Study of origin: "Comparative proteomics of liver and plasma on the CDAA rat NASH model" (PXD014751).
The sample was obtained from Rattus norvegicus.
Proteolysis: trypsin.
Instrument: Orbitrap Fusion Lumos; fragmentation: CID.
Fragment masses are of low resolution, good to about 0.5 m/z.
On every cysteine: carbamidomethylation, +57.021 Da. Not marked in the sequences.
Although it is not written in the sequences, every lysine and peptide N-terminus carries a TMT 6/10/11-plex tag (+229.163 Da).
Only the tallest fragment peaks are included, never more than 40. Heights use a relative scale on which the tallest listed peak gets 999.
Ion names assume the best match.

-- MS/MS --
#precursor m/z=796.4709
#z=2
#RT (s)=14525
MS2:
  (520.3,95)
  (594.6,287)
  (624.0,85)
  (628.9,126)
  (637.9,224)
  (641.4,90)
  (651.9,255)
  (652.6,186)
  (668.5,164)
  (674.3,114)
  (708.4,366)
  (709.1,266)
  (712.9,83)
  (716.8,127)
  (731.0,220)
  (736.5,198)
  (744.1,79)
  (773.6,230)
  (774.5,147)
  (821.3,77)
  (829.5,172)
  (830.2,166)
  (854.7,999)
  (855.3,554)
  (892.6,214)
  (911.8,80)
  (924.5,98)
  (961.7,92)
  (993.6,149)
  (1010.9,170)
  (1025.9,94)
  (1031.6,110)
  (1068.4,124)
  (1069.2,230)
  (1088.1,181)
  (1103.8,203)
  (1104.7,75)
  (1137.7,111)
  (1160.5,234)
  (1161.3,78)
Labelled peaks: 924.5 is y8; 668.5 is b4; 993.6 is b7 +PID; 1137.7 is b9 +GS
Likeliest peptide: LLVIPIDGSHWL - 50% or another sequence or form - 50%